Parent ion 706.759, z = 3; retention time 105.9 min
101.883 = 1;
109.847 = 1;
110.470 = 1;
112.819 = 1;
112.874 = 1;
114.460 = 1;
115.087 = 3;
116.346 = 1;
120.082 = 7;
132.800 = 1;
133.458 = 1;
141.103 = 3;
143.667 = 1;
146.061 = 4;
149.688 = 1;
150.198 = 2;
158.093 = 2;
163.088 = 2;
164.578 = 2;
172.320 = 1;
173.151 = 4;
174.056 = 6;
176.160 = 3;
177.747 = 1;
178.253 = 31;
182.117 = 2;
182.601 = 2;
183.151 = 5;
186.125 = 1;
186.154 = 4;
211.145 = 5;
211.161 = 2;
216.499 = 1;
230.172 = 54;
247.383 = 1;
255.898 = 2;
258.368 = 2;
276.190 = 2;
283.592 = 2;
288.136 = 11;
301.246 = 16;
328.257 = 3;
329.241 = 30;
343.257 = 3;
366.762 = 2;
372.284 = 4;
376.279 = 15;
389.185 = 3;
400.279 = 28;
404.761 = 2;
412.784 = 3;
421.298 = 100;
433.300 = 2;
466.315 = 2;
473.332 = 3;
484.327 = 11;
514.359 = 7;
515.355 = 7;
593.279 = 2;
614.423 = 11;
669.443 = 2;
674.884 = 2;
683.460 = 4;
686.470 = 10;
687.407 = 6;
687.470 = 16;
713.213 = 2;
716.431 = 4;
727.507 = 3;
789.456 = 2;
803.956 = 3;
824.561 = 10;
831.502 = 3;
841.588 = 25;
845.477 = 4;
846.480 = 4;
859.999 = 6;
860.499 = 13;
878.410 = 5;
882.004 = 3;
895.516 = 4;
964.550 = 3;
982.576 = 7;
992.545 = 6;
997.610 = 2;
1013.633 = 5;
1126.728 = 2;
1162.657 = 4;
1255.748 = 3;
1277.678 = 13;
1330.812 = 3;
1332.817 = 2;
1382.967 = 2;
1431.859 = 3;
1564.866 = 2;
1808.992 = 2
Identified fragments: y1 = 376.279 | y5 = 841.588 | y5++ = 421.298 | y7 = 1013.633 | y8 = 1126.728 | y10 = 1330.812 | y11 = 1431.859 | y11++ = 716.431 | y13++ = 859.999 | y14++ = 895.516 | b1 = 329.241 | b2 = 400.279 | b4 = 687.407 | b6 = 845.477 | b7 = 992.545 | b9 = 1162.657 | b10 = 1277.678 | y2-NH3 = 515.355 | y3-NH3 = 614.423 | y4-NH3 = 727.507 | y5-NH3 = 824.561 | y5-NH3++ = 412.784 | a1 = 301.246 | a2 = 372.284 | a7 = 964.550 | int(PI-CO) = 183.151 | int(PI) = 211.145 | int(PW[Trp->Kynurenin]) = 288.136 | int(PW[Trp->Kynurenin]T) = 389.185 | int(PIVR) = 466.315 | int(PW[Trp->Kynurenin]TGF) = 593.279 | immonium F = 120.082 | cleaved tag = 230.172 | b6 M+1 = 846.480
Peptide: [TMT6plex]-VAPW[Trp->Kynurenin]TGFLGDPIVRK[TMT6plex]
Posterior probability: 0.90
Other contenders: none
Mods: a TMT 6/10/11-plex tag on the N-terminus, oxidation to kynurenine on W4 and a TMT 6/10/11-plex tag on K15
Theoretical neutral mass: 2117.2403 Da
Cleavages seen: 10 of 14
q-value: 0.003
Protein: CO-methylating acetyl-CoA synthase (Dhaf_2797, B8FXA2)
Neutral mass: 2117.255 Da

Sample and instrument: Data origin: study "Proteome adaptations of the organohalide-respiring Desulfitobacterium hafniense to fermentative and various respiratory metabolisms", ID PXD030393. Material from Desulfitobacterium hafniense DCB-2 was analysed. Sample conditions: strain: DCB-2; material: cells; extract: OFF-Gel peptide fraction; fraction: 12. Protease for the digest: trypsin. Acquisition details: instrument Orbitrap Fusion Lumos, fragmentation HCD.